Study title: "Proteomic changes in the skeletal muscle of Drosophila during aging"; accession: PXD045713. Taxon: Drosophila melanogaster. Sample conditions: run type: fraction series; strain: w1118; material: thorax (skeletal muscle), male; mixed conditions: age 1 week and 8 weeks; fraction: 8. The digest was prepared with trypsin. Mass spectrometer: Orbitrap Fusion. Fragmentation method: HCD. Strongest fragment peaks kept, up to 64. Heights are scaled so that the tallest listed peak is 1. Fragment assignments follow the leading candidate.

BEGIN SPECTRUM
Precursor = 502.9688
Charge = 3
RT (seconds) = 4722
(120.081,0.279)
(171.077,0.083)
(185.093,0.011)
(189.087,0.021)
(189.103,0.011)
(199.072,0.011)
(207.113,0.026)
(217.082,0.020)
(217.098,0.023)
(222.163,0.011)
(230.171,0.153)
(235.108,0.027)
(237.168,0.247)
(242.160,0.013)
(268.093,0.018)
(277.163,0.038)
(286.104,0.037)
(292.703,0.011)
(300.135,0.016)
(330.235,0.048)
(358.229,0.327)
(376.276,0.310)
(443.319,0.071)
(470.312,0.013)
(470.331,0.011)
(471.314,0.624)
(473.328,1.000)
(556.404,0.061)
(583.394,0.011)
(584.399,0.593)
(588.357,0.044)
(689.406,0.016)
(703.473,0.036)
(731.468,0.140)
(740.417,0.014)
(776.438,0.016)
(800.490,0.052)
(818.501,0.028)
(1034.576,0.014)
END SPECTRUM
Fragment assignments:
120.08	immonium F
171.08	int(ST-H2O)
189.09	int(ST)
199.07	int(TD-H2O)
207.11	int(FS-CO)
217.08	int(TD)
217.10	int(FS-H2O)
230.17	whole tag
235.11	int(FS)
237.17	y2++
330.24	a1
358.23	b1
376.28	y1
443.32	a2
471.31	b2
473.33	y2
556.40	a3
584.40	b3
588.36	y3
689.41	y4
703.47	a4
731.47	b4
776.44	y5
800.49	b5-H2O
818.50	b5
1034.58	b7
Best hit: [TMT6plex]-QLLFSTDPK[TMT6plex]
Assignment confidence: secure
PTMs: a TMT 6/10/11-plex tag on the N-terminus and a TMT 6/10/11-plex tag on K9
Molecular formula: C64[13C]8H117N13[15N]2O19
Share of listed intensity explained: 95%
Bonds covered: 8 of 8
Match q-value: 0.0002
Neutral mass: 1505.885 Da
Stretches of unproven order: none